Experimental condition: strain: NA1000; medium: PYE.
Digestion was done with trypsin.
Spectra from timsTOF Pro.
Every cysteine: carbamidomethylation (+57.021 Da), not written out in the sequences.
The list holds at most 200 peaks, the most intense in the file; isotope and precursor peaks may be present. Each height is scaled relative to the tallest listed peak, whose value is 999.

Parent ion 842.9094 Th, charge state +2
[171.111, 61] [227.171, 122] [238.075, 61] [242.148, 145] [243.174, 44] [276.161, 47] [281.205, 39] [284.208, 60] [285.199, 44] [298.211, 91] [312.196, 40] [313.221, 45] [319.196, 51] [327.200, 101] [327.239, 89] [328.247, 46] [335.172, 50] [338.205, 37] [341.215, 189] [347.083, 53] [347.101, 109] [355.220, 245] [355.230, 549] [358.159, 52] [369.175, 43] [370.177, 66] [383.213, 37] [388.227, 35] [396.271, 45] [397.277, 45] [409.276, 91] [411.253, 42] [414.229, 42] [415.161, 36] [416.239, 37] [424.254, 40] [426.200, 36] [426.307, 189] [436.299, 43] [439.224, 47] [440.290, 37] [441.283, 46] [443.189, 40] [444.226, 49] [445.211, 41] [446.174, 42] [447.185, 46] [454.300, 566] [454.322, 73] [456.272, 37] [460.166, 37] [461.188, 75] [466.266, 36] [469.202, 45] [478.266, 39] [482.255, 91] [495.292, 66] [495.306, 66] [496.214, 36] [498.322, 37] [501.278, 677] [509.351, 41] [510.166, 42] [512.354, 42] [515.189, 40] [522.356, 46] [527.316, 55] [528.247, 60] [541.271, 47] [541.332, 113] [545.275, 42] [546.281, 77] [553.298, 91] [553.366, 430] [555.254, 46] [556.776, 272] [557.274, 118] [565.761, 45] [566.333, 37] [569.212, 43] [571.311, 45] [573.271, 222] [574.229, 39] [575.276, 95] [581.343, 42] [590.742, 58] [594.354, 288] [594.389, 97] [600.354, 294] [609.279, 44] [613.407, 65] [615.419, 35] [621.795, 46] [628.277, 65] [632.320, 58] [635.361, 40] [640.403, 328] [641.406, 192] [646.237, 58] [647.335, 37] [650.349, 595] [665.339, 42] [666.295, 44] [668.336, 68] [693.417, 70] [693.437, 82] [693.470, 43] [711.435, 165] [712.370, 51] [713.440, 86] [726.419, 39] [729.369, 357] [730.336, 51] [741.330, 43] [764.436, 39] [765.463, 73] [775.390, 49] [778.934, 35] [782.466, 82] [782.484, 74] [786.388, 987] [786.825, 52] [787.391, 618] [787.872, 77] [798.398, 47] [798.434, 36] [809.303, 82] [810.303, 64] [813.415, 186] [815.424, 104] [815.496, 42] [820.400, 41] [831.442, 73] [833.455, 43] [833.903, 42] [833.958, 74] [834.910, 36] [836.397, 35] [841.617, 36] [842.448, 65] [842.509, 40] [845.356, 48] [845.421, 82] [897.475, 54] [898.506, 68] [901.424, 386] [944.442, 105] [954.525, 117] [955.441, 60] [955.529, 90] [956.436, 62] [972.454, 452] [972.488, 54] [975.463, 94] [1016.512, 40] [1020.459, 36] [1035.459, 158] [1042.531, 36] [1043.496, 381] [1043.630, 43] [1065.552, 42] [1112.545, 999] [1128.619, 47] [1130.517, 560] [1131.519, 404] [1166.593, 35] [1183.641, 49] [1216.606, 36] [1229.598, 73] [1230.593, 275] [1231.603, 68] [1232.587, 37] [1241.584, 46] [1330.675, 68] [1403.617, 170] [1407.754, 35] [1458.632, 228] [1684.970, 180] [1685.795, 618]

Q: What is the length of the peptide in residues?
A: Residues: 15.

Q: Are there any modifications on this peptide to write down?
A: No reportable modification.

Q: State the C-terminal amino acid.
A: It is lysine (K).

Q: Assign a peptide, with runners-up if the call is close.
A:
1) IIGCEPAMYPSFTAK [99%]

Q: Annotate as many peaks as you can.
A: 319.20 = y3, 466.27 = y4, 553.30 = y5, 650.35 = y6, 813.42 = y7, 944.44 = y8, 1112.55 = y10, 556.78 = y10++, 1241.58 = y11, 1458.63 = y13, 227.17 = b2, 444.23 = b4, 573.27 = b5, 1035.46 = b9, 555.25 = b5-H2O, 545.28 = a5, 833.90 = precursor-H2O++, 557.27 = y10++ M+1

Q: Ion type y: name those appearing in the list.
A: y3, y4, y5, y6, y7, y8, y10, y11 and y13.

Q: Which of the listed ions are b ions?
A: b2, b4, b5 and b9.

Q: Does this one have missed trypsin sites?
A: Zero missed sites.